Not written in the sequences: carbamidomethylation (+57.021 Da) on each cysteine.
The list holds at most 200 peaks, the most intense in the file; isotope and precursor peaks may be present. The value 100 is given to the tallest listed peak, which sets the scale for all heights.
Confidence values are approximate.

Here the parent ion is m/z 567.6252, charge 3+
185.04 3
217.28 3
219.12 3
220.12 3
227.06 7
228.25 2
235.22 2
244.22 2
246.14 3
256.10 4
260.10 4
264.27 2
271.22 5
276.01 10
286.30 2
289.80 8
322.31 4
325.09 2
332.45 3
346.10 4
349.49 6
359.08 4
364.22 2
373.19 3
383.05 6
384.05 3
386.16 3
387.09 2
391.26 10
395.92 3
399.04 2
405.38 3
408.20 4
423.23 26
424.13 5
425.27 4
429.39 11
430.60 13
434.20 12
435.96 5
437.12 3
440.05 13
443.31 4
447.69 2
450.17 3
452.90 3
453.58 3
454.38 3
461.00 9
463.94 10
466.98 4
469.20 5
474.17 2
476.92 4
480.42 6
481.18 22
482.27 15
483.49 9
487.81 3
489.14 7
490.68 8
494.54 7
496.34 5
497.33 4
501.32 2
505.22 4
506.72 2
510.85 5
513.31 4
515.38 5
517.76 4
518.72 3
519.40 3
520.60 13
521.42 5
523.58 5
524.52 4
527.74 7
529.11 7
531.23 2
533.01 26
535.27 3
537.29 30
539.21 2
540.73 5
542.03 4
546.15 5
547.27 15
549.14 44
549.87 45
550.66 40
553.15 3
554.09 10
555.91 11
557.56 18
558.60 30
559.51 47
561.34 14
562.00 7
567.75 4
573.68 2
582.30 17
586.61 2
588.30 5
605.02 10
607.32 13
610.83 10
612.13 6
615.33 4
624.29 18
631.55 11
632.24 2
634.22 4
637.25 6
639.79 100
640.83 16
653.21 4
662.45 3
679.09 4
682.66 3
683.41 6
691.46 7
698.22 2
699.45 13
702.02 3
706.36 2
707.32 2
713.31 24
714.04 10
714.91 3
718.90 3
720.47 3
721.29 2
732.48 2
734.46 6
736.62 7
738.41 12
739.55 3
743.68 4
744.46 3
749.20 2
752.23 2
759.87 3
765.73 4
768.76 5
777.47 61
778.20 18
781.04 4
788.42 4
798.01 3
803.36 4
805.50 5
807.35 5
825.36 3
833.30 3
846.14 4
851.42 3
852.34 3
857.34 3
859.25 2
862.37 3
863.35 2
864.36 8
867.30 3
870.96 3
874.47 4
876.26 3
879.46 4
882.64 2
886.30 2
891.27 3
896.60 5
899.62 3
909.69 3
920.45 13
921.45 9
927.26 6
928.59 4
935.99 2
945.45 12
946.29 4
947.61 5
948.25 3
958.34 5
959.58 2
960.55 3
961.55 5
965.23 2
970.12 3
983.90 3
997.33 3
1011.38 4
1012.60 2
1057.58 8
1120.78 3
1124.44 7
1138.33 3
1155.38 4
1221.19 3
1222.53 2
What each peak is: y2 +KE = 276.01; y3 +F = 423.23; y5 +DD = 653.21; y6^2 +K = 391.26; y10^2 = 610.83; b4 = 481.18; b5^2 +P = 289.80; b6 +L = 691.46; b7 +N = 805.50; b8 +D = 920.45; b8^2 = 461.00; b10^2 +KD = 582.30; b11^2 +D = 639.79; b12^2 +F = 713.31; b13^2 +K = 777.47; b5-NH3 = 561.34; y3 13C = 424.13; b8 13C = 921.45
Possible identities:
* NRPIPLNDKDDFKE	99%
PTMs: none
Chemical formula: C74H117N21O25
Calculated mass: 1699.8529 Da
Matched intensity: 24%
Bond coverage: 10 of 13
Source protein: Uncharacterized protein (KP509_07G094800, A0A8T2UES5)
Measured neutral mass: 1699.854 Da

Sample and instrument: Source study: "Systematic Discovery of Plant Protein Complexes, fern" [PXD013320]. Species of origin: Ceratopteris richardii. Sample details: run type: fraction series; material: frond extract; extract: native extract, size exclusion chromatography. Enzymatic digestion was performed using trypsin. Mass spectrometer used: Orbitrap Fusion. Fragments were measured at unit resolution, so match them within 0.5 m/z.